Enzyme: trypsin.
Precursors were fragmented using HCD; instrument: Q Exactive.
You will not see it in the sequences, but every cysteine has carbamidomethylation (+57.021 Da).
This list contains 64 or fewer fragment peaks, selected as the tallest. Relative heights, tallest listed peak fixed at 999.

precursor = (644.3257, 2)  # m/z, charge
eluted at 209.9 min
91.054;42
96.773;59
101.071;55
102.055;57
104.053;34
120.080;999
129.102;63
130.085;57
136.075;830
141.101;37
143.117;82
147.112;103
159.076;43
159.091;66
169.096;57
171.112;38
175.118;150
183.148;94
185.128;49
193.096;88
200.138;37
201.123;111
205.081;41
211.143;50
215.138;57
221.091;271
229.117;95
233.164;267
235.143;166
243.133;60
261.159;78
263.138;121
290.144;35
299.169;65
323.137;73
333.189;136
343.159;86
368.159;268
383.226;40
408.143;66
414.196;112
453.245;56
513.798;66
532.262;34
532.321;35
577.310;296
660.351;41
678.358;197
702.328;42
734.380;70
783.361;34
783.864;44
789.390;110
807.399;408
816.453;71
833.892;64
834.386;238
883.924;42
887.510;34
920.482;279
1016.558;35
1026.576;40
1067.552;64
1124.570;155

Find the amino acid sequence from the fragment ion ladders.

A neutral mass of 1286.637 Da follows from the precursor at m/z 644.3257 with charge 2+.

y ladder (C-terminus first), start = water + proton (19.018):
y1 147.112: +128.094 = K
y2 333.189: +186.077 = W
y4 577.310: +244.121 = a gap that could be F + P, or L/I + M
y5 678.358: +101.048 = T
y6 807.399: +129.041 = E
y7 920.482: +113.083 = L/I
y8 1067.552: +147.070 = F
y9 1124.570: +57.018 = G
From the end of the y ladder to the whole peptide (MH+): 163.07 = Y

Here is the b series, read from the N-terminus and starting from a proton (1.007):
b2 221.091: +220.084 = a gap that could be G + Y
b3 368.159: +147.068 = F

From these steps alone: YGFLET<244.121>WK. Leu and Ile weigh the same, so both are written L.

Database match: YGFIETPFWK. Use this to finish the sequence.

PF weighs 244.121, for the gap of 244.121.
Peptide mass: 1286.634 Da (calculated).

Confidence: 99%
Peak identities: Imm-E 102.055, Imm-F 120.080, y1-18 129.102, y1-17 130.085, Imm-Y 136.075, y1 147.112, Imm-W 159.091, a2 193.096, internal-IE-28 215.138, b2 221.091, internal-FI-28 233.164, internal-IE 243.133, internal-FI 261.159, y2 333.189, b3 368.159, y4 577.310, y5-18 660.351, y5 678.358, y6-18 789.390, y6 807.399, y7 920.482, y8 1067.552, y9 1124.570